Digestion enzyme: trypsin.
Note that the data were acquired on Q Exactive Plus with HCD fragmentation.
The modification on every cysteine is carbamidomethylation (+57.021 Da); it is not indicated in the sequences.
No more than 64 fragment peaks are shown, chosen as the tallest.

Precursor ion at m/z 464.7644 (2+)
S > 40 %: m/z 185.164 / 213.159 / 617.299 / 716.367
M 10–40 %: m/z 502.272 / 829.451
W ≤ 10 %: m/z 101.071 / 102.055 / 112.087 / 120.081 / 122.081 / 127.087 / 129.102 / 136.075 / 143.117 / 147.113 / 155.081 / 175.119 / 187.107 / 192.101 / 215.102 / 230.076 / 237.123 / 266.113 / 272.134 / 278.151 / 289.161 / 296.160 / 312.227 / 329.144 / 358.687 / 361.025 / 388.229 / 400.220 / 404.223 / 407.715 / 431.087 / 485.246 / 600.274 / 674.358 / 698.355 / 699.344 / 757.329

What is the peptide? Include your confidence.
VLVDNVNR
Estimated confidence: 99%

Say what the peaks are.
{"y6": 716.367, "a2": 185.164, "y5": 617.299, "b2": 213.159, "y4": 502.272, "y7": 829.451, "y1": 175.119, "y2": 289.161, "y6-NH3": 699.344, "y3": 388.229, "y2-NH3": 272.134, "y5-NH3": 600.274, "VDN internal": 329.144, "y4-NH3": 485.246, "y6-H2O": 698.355, "b3": 312.227, "y6++": 358.687, "VD-CO internal": 187.107, "DN internal": 230.076, "VD internal": 215.102, "R-NH3 immonium": 112.087}

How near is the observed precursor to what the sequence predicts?
m/z calculated: 464.7642. Resulting error: +0.5 ppm.

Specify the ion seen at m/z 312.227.
Peak at m/z 312.227, assigned b3: the first 3 residues (VLV), charge 1+.